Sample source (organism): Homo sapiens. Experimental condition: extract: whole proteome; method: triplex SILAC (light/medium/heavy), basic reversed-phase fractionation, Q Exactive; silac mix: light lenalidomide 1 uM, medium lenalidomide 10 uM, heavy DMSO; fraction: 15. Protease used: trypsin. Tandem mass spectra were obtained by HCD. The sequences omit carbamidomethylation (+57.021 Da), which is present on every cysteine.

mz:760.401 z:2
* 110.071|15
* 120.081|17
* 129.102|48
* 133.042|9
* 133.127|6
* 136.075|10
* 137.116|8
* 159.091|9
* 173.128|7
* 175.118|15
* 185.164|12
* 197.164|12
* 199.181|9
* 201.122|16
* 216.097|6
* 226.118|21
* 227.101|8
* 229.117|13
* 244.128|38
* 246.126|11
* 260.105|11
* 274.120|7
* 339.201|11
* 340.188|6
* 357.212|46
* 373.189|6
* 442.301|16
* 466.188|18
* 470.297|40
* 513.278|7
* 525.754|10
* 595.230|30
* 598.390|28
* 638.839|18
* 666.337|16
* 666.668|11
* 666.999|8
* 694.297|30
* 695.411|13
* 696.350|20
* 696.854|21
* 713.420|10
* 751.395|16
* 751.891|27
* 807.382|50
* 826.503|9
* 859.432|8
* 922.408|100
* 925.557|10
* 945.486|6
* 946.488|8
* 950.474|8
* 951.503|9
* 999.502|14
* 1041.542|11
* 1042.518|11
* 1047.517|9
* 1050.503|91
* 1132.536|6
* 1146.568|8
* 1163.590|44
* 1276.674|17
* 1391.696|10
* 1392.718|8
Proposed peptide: KDILKDLVEMCR, 99%
Molecular formula: C64H114N18O20S2 | Cleavages seen: 10 of 11 | Protein: Vacuolar protein sorting-associated protein 35 (VPS35, Q96QK1) | Organism: Homo sapiens | Measured neutral mass: 1518.787 Da | Stretches of unproven order: M10-C11
Interpreted peaks: y7 at 922.408, y8 at 1050.503, y6 at 807.382, b3 at 357.212, y9 at 1163.590, b4 at 470.297, b2 at 244.128, y4 at 595.230, y5 at 694.297, b5 at 598.390, precursor-NH3++ at 751.891, b2-H2O at 226.118, y11++ 13C at 696.854, y11++ at 696.350, y10++ at 638.839, y3 at 466.188, y10 at 1276.674, precursor-H2O++ at 751.395, internal DI-CO at 201.122, a4 at 442.301, y1 at 175.118, b6-H2O at 695.411, internal DI at 229.117, b3-H2O at 339.201, b6 at 713.420, y11 at 1391.696, y8++ at 525.754, Imm-C(cam) at 133.042, b7 at 826.503, b2-NH3 at 227.101, y9-NH3 at 1146.568, b3-NH3 at 340.188